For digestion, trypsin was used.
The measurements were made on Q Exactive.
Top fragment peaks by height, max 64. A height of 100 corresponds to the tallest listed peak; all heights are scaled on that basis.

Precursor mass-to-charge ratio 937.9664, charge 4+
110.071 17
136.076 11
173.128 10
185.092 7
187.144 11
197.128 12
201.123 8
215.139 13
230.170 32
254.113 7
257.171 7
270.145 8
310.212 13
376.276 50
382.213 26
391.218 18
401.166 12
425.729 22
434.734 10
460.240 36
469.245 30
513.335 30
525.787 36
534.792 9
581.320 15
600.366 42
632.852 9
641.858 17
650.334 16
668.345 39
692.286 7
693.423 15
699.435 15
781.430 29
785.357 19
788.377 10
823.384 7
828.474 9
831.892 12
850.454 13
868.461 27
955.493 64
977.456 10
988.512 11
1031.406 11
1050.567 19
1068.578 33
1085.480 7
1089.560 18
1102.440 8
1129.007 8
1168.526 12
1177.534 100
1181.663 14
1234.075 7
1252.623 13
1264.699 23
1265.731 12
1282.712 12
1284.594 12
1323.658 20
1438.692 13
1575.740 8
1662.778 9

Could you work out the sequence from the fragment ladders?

Taking the precursor at m/z 937.9664 with its charge of 4+, we get a neutral mass of 3747.836 Da.

y series | from C-terminus | start H2O + H+ (19.018):
y1 376.276: +357.258 = K(+229.16)
y2 513.335: +137.059 = H
y3 600.366: +87.031 = S
y4 699.435: +99.069 = V
y5 828.474: +129.039 = E
y6 988.512: +160.038 = C(+57.02)
y7 1089.560: +101.048 = T
y8 1252.623: +163.063 = Y
y9 1323.658: +71.035 = A
y10 1438.692: +115.034 = D
y11 1575.740: +137.048 = H
y12 1662.778: +87.038 = S
What is left from the last y ion to MH+: 2086.07 = a gap, not read here

For the b series, read from the N-terminus and start from a proton (1.007):
b(n) 581.320: +580.313 = a gap, not read here
b(n) 668.345: +87.025 = S
b(n) 781.430: +113.085 = L/I
b(n) 868.461: +87.031 = S
b(n) 955.493: +87.032 = S
b(n) 1068.578: +113.085 = L/I
b(n) 1181.663: +113.085 = L/I
b(n) 1282.712: +101.049 = T

Given the precursor mass, the b ion at 1282.712 and the y ion at 1662.778 break bonds that are 804.36 apart: a gap, not read here

That gives [580.313 Da]SLSSLLT[804.36 Da]SHDAYTC[Carbamidomethyl]EVSHK[TMT6plex]; these steps do not settle the rest. L = Leu or Ile.

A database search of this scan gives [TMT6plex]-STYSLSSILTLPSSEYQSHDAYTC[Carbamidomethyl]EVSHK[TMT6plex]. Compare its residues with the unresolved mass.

[TMT6plex]-STY accounts for the 580.313 gap (calc. 580.306).
LPSSEYQ accounts for the 804.36 gap (calc. 804.365).
Calculated mass 3747.834 Da; observed 3747.836 Da.

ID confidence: 99%
Identified fragments: 110.071 Imm-H; 136.076 Imm-Y; 173.128 internal-SL-CO; 185.092 internal-PS; 187.144 internal-LT-CO; 197.128 internal-LT-H2O; 201.123 internal-SL; 215.139 internal-LT; 230.170 tag ion; 257.171 y2^2; 376.276 y1; 401.166 internal-PSSE; 513.335 y2; 581.320 b3; 600.366 y3; 650.334 b4-H2O; 668.345 b4; 692.286 internal-PSSEYQ; 699.435 y4; 781.430 b5; 785.357 y18^3; 788.377 y11^2; 823.384 y12-NH3^2; 828.474 y5; 831.892 y12^2; 850.454 b6-H2O; 868.461 b6; 955.493 b7; 977.456 y14^2; 988.512 y6; 1050.567 b8-H2O; 1068.578 b8; 1085.480 y16^2; 1089.560 y7; 1129.007 y17^2; 1168.526 y18-H2O^2; 1177.534 y18^2; 1181.663 b9; 1234.075 y19^2; 1252.623 y8; 1264.699 b10-H2O; 1282.712 b10; 1284.594 y20^2; 1323.658 y9; 1438.692 y10; 1575.740 y11; 1662.778 y12